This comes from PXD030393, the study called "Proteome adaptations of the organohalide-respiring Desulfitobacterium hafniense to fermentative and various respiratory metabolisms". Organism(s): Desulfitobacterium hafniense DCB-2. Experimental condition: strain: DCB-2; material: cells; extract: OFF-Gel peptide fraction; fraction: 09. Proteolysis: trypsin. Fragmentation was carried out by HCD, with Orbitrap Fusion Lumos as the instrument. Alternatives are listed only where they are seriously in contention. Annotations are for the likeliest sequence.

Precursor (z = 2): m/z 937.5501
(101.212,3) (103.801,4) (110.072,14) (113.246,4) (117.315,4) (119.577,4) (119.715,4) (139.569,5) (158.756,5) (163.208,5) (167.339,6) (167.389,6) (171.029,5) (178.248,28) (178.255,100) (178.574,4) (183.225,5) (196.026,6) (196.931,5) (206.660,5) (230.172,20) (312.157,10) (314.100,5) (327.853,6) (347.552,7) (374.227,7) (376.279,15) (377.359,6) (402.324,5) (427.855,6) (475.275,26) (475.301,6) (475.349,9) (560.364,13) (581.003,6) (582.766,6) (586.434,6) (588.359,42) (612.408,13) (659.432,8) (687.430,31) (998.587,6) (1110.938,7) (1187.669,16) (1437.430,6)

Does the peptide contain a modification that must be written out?
Yes, it carries a TMT 6/10/11-plex tag on the N-terminus and a TMT 6/10/11-plex tag on K13.

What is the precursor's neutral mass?
1873.086 Da, which is the difference m/z − 1.00728 multiplied by 2.

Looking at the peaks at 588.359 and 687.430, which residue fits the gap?
The gap equals 99.071 and corresponds to valine (V), which has a residue mass of 99.068.

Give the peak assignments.
y1 +K[TMT6plex] (376.279); y2 +V (475.349); y3 +H (612.408); y8 (1187.669); b2 +[TMT6plex]-GS (374.227); b3 +T (475.275); b4 +L (588.359); b5 +V (687.430); b8 +PVD (998.587); a4 (560.364); a5 (659.432); internal PVD (312.157); imm. H (110.072); intact tag (230.172)

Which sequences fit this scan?
1. [TMT6plex]-GSTLVPVDYTHVK[TMT6plex] - near certain